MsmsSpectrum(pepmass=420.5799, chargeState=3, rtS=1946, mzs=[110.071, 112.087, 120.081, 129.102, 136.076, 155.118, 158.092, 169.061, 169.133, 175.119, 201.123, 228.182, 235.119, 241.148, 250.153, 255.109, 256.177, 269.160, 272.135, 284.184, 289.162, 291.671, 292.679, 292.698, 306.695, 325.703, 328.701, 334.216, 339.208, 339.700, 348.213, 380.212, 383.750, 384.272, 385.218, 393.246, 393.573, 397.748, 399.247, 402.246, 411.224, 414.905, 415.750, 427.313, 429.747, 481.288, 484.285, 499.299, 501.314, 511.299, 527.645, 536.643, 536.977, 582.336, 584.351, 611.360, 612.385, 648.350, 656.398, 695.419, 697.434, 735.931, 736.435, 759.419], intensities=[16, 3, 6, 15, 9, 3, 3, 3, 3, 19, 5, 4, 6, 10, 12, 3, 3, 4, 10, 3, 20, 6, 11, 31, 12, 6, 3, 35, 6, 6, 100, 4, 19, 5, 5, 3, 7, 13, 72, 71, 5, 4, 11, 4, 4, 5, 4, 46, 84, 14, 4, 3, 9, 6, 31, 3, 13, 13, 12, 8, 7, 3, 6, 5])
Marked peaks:
mz,ion
175.12,y1 +R
289.16,y2 +N
402.25,y3 +I
501.31,y4 +V
648.35,y5 +M[Oxidation]
256.18,b2 +RV
384.27,b3 +K
499.30,b4 +D
250.15,b4 2+
612.39,b5 +L
306.70,b5 2+
759.42,b6 +M[Oxidation]
380.21,b6 2+
429.75,b7 2+ +V
158.09,y1-NH3
272.14,y2-NH3
385.22,y3-NH3
484.29,y4-NH3
584.35,y5-CH4SO
697.43,y6-CH4SO
120.08,b2-NH3 2+
481.29,b4-H2O
241.15,b4-H2O 2+
695.42,b6-CH4SO
228.18,a2
399.25,prec-CH4SO 3+
414.91,prec-NH3 3+
112.09,immonium R-NH3
Top hit: RVKDLM[Oxidation]VINR
How sure: 0.99
Theoretical neutral mass: 1258.7180 Da | Error: -0.1 ppm | Explained intensity: 55% | Bond coverage: 8 of 9 | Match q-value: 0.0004 | Neutral mass: 1258.718 Da

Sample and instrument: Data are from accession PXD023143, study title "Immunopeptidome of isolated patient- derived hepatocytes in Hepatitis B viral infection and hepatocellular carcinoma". The biological material was derived from Homo sapiens. Conditions of this sample: extract: HLA-I bound peptides (immunoprecipitation). Sample preparation did not include digestion with a protease. Spectra were acquired by HCD fragmentation; the instrument was Orbitrap Fusion Lumos.